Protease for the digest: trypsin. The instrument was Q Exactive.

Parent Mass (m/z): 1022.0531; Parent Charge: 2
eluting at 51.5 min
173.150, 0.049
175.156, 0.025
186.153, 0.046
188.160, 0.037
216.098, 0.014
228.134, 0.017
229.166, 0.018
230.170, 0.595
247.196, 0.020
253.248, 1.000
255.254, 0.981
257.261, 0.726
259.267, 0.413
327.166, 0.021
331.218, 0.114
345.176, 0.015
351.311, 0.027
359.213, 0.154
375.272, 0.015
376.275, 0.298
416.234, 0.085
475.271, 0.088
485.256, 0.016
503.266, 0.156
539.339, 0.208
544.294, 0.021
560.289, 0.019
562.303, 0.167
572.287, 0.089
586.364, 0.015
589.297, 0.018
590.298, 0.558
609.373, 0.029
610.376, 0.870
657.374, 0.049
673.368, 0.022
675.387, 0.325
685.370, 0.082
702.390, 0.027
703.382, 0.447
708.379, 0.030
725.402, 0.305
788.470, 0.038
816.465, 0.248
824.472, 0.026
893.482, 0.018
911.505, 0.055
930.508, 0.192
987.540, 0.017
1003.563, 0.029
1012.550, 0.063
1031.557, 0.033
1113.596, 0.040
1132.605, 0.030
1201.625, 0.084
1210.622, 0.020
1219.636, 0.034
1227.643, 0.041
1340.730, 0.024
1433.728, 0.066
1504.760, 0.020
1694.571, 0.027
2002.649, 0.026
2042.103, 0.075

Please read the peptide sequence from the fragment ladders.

Precursor m/z 1022.0531 at 2+ works out to 2042.092 Da neutral mass.

Series: y; read from: C-terminus; start: water plus a proton (19.018):
y1 376.275: +357.257 = K(+229.16)
y2 539.339: +163.064 = Y
y3 610.376: +71.037 = A
y4 725.402: +115.026 = a mass that would fit D
y5 824.472: +99.070 = V
y6 911.505: +87.033 = S
y7 1012.550: +101.045 = T
y8 1113.596: +101.046 = T
y9 1227.643: +114.047 = N
y10 1340.730: +113.087 = L/I
Step from the final y ion to the whole peptide (MH+): 702.37 = an open gap

b series read N-terminus first; origin at a proton (1.007):
b1 359.213: +358.206 = E with the terminal +229.16
b2 416.234: +57.021 = G
b3 503.266: +87.032 = S
b4 590.298: +87.032 = S
b5 703.382: +113.084 = L/I
b6 816.465: +113.083 = L/I
b7 930.508: +114.043 = N
b8 1031.557: +101.049 = T
b9 1132.605: +101.048 = T
b10 1219.636: +87.031 = S
b12 1433.728: +214.092 = a gap that may be D + V (this step gives no order)
b13 1504.760: +71.032 = A
Interval from the last b ion to the full peptide (MH+ less H2O): 520.33 = a gap that may be K(+229.16) + Y (this step gives no order)

These singly charged ions give only part of the sequence: (tmt)-EGSSLLNTTSV[gap 115.026]AYK(tmt). Each L may be isoleucine.

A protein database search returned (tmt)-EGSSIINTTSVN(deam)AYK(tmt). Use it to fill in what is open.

115.026: N(deam), 115.027 by calculation
Calculated mass 2042.094 Da; observed 2042.092 Da.

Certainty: confident, 99%
Interpreted peaks: y3 at 610.38 | tag ion at 230.17 | b4 at 590.30 | b5 at 703.38 | a5 at 675.39 | y4 at 725.40 | y1 at 376.28 | b6 at 816.47 | y2 at 539.34 | b7 at 930.51 | a4 at 562.30 | b3 at 503.27 | b1 at 359.21 | a1 at 331.22 | b4-H2O at 572.29 | a3 at 475.27 | b2 at 416.23 | b10-H2O at 1201.63 | b5-H2O at 685.37 | b12 at 1433.73 | y7 at 1012.55 | y6 at 911.51 | y9 at 1227.64 | y8 at 1113.60 | a6 at 788.47 | b10 at 1219.64 | b8 at 1031.56 | b9 at 1132.61 | y4-NH3 at 708.38 | a8 at 1003.56 | y5 at 824.47 | y10 at 1340.73 | b13 at 1504.76 | y9-NH3 at 1210.62 | int. IN at 228.13 | b3-H2O at 485.26 | int. GSSI at 345.18 | int. NT at 216.10